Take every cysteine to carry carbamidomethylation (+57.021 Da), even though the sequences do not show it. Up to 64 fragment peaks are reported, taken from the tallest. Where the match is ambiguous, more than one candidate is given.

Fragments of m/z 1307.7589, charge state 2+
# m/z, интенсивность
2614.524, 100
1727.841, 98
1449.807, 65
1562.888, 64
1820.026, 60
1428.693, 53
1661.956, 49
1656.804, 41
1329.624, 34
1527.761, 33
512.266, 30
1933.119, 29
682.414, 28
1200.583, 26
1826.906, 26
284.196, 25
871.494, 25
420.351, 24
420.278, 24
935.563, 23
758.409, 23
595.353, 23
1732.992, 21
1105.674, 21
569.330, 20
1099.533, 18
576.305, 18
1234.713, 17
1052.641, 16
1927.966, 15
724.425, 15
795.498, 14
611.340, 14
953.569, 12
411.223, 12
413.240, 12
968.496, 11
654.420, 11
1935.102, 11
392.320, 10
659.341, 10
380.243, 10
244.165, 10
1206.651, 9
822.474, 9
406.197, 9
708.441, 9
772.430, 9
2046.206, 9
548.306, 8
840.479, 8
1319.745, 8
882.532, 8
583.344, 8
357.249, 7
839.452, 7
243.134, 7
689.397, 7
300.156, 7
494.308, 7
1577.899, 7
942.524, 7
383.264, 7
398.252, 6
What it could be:
1. GLLVGEILSAVLSQEGINILTHLPK 99%
Modified residues: none
Elemental formula: C119H204N30O35
Monoisotopic mass: 2613.5105 Da
Precursor error: -2.8 ppm
Matched intensity: 51%
Backbone bonds with an ion: 17 of 24
Protein match: Complement C5 (C5, P01031)
Position in protein: 981-1005
Organism: Homo sapiens
Observed mass: 2613.503 Da
Order not shown by the fragments: G1-L3, G5-E6, S13-Q14, G16-I17, N18-I19, P24-K25
Explained peaks:
  243.134 int. EI
  244.165 y2+
  284.196 b3+
  300.156 int. GEI
  357.249 y3+
  383.264 b4+
  413.240 int. GEIL
  494.308 y4+
  569.330 b6+
  595.353 y5+
  654.420 a7+
  682.414 b7+
  708.441 y6+
  795.498 b8+
  822.474 y15-H2O++
  882.532 b9+
  935.563 y8+
  953.569 b10+
  1052.641 b11+
  1105.674 y10+
  1234.713 y11+
  1449.807 y13+
  1562.888 y14+
  1661.956 y15+
  1732.992 y16+
  1820.026 y17+
  1933.119 y18+
  2046.206 y19+
  2614.524 precursor+

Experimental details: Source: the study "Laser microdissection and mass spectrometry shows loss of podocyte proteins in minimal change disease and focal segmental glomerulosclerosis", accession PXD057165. The analysed material came from Homo sapiens. Sample conditions: material: kidney glomeruli (laser-microdissected, FFPE biopsy); clinical group: membranous nephropathy. Digestion of the proteins employed trypsin. MS used: Q Exactive.